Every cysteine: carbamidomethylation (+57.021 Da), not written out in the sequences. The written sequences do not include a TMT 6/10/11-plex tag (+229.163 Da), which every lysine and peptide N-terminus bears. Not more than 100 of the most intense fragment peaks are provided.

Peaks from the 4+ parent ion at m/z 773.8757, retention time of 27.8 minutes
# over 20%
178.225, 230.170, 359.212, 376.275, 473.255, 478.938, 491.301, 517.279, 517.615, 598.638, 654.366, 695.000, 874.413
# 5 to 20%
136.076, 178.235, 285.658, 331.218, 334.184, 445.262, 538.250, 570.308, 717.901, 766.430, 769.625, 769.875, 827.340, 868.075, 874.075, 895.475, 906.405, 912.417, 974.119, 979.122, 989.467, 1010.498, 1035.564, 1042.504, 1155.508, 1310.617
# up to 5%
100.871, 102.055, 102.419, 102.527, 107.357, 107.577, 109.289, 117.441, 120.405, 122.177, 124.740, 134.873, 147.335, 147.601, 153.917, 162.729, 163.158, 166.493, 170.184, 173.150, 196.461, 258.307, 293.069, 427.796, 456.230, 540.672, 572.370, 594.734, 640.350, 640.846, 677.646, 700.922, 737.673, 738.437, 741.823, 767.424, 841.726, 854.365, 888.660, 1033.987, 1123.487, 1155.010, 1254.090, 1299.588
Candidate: ENPPVEDSSDEDDRRSPGNLYDK
Certainty: 99%
Modified residues: only the fixed ones
Calculated monoisotopic mass: 3091.4736 Da
Mass error: +0.0 ppm
Explained intensity: 68%
Bonds covered: 13 of 22
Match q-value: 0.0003
From protein: dolichyl-diphosphooligosaccharide--protein glycotransferase (Stt3b, A0ABK0L9F4)
Organism: Rattus norvegicus
Precursor neutral mass: 3091.474 Da
Peak labels: 376.275 is y(1), 491.301 is y(2), 654.366 is y(3), 1035.564 is y(7), 717.901 is y(10) 2+, 478.938 is y(10) 3+, 517.279 is y(11) 3+, 598.638 is y(13) 3+, 695.000 is y(16) 3+, 841.726 is y(20) 3+, 1310.617 is y(21) 2+, 874.075 is y(21) 3+, 359.212 is b(1), 473.255 is b(2), 570.308 is b(3), 766.430 is b(5), 895.475 is b(6), 1010.498 is b(7), 1299.588 is b(10), 906.405 is b(22) 3+, 989.467 is y(15)-H2O 2+, 1155.508 is y(18)-NH3 2+, 456.230 is b(2)-NH3, 1155.010 is b(19)-NH3 2+, 331.218 is a(1), 445.262 is a(2), 738.437 is a(5), 538.250 is internal PPVED, 102.055 is imm. E, 136.076 is imm. Y, 230.170 is cleaved tag, 517.615 is y(11) 3+ iso1

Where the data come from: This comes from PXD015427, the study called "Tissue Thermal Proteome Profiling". The biological source of the sample is Rattus norvegicus. The digesting enzyme was trypsin. Instrument and fragmentation method: Q Exactive, HCD.